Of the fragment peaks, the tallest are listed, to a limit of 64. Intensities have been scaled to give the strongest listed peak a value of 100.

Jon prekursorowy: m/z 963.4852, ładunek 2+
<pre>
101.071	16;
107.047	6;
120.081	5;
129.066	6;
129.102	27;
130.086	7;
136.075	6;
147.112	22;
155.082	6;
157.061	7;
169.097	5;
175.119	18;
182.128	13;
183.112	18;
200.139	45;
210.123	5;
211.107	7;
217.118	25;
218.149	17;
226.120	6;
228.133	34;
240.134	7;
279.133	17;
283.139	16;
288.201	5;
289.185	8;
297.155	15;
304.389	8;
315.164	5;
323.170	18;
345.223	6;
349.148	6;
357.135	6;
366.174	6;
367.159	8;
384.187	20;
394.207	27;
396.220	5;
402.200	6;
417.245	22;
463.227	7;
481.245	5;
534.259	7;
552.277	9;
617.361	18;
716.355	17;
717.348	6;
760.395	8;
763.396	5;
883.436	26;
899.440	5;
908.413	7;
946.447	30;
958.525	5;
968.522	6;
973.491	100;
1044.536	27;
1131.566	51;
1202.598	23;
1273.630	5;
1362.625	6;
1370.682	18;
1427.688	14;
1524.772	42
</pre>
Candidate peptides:
1) QVSSPGPAASAPSGDSIGAAAK, 99%
Mods: none
Formula: C80H132N24O31
Matched intensity: 67%
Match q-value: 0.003
Specificity: one end was not made by the enzyme
Order not shown by the fragments: P12-D15, S16-I17, G18-A19
Peaks accounted for: y1 147.112; y2 218.149; y3 289.185; y5 417.245; y7 617.361; y11 973.491; y12 1044.536; y13 1131.566; y14 1202.598; y15 1273.630; y16 1370.682; y17 1427.688; y18 1524.772; y21++ 899.440; b2 228.133; b3 315.164; b4 402.200; y1-H2O 129.102; y1-NH3 130.086; b2-H2O 210.123; b2-NH3 211.107; b3-H2O 297.155; b4-H2O 384.187; b5-H2O 481.245; a1 101.071; a2 200.139; GA internal 129.066; PG internal 155.082; PA internal 169.097; GPA internal 226.120; PAA internal 240.134; PGPA internal 323.170; PGPAA internal 394.207

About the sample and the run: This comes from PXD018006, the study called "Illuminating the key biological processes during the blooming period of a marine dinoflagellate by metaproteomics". Sample origin: Prorocentrum donghaiense. Conditions of this sample: material: cells (field phytoplankton); setting: coastal sea, dinoflagellate bloom area; extract: tryptic peptides, high-pH reversed-phase fraction. Digestion of the proteins employed trypsin. Fragment spectra were generated by HCD and measured on Q Exactive HF.